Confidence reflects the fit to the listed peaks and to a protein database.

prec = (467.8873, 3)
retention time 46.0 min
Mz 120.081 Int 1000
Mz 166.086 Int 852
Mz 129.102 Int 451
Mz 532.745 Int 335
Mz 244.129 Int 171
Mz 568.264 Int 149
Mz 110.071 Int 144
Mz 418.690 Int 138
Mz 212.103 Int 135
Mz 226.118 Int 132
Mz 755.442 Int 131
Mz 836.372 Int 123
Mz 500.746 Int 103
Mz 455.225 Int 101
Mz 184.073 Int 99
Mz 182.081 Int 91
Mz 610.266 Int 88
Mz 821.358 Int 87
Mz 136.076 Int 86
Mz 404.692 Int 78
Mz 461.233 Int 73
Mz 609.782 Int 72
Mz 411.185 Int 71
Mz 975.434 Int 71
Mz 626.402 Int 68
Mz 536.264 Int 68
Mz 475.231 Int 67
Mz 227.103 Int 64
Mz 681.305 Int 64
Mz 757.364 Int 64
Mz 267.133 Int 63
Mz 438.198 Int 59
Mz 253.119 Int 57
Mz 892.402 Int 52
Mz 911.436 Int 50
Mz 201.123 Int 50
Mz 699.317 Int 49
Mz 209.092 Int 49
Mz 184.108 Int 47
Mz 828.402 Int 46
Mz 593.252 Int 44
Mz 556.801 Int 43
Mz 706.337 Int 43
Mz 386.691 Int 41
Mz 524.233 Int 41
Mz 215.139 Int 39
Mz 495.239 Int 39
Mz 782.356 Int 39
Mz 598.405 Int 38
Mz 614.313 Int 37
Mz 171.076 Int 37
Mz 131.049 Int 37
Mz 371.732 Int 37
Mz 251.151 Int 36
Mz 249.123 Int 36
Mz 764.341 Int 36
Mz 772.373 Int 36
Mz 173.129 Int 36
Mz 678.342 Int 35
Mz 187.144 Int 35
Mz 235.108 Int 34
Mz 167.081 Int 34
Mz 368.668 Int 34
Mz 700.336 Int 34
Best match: KDPNPM[+15.9949]HIDATF
How sure: 99%
Runners-up: none close
PTMs: oxidation on M6 | Formula: C61H92N16O20S | Intensity explained: 63% | Backbone bonds with an ion: 8 of 11 | From protein: Glycine amidinotransferase, mitochondrial (GATM, P50440) | Position in protein: 297-308 | Protein's organism: Homo sapiens
Assignments: 120.081 (imm. F) | 166.086 (y1) | 532.745 (b9++) | 244.129 (b2) | 568.264 (b10++) | 110.071 (imm. H) | 418.690 (b7++) | 212.103 (int(PN)) | 226.118 (b2-H2O) | 836.372 (b7) | 455.225 (b4) | 610.266 (int(PM[+15.9949]HID)) | 609.782 (b11-H2O++) | 475.231 (b8++) | 227.103 (b2-NH3) | 681.305 (b6-H2O) | 267.133 (y2) | 438.198 (b4-NH3) | 699.317 (b6) | 184.108 (int(PN-CO)) | 593.252 (int(PNPM[+15.9949]H)) | 706.337 (int(PNPM[+15.9949]HI)) | 524.233 (b9-NH3++) | 495.239 (int(PM[+15.9949]HI)) | 251.151 (int(HI)) | 249.123 (y2-H2O) | 772.373 (b7-CH4SO)

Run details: Species of origin: Homo sapiens. Sample conditions: extract: HLA-I bound peptides (immunoprecipitation). Protease digestion: not performed. Mass spectrometer: Orbitrap Fusion Lumos. Fragmentation method: HCD.